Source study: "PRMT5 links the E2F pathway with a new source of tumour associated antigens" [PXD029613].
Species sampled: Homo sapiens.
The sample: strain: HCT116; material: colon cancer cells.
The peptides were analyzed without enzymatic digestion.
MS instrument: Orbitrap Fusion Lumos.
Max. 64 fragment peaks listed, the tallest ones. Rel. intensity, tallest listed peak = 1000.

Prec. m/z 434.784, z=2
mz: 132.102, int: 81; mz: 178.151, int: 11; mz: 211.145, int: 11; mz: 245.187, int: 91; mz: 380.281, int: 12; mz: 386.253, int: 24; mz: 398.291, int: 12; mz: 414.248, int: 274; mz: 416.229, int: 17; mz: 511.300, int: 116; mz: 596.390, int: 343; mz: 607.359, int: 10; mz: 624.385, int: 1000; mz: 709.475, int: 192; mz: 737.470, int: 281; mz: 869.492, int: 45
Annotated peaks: 132.102 is y1 +L, 245.187 is y2 +L, 414.248 is b4, 511.300 is b5 +P, 624.385 is b6 +L, 737.470 is b7 +L, 607.359 is b6-NH3, 386.253 is a4, 596.390 is a6, 709.475 is a7, 211.145 is int. LP
Candidate peptides: {"RSGLPLLL": "55%", "RGSLPLLL": "45%"}
Observed mass: 867.553 Da